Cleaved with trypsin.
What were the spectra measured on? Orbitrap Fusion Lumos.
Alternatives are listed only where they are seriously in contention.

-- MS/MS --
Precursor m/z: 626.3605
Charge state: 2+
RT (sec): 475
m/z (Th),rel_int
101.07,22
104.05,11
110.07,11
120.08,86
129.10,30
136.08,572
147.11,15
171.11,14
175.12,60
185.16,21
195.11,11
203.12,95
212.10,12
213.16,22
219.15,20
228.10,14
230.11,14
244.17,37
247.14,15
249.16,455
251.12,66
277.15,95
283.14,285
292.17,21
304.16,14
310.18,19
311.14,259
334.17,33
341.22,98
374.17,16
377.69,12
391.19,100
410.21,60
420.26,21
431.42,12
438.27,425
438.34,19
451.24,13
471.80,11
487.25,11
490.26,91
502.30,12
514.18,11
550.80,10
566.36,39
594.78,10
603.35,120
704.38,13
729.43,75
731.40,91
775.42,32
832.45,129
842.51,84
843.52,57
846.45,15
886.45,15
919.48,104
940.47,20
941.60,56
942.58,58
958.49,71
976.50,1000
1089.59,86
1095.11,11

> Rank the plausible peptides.
YFVLYKPPPK
Certainty: very high

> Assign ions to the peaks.
120.08 -> F immonium | 129.10 -> y1-H2O | 136.08 -> Y immonium | 147.11 -> y1 | 244.17 -> y2 | 283.14 -> a2 | 292.17 -> int. PPP | 311.14 -> b2 | 341.22 -> y3 | 410.21 -> b3 | 420.26 -> y4-H2O | 438.27 -> y4 | 502.30 -> int. LYKP | 566.36 -> y5 | 729.43 -> y6 | 842.51 -> y7

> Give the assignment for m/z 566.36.
m/z 566.36 is assigned as y5, that is, the last 5 residues (KPPPK), charge 1+.

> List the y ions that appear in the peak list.
y1, y2, y3, y4, y5, y6 and y7.

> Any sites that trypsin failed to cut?
No site was missed.

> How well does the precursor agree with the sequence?
The theoretical value, m/z 626.3604, yields a relative error of +0.1 ppm.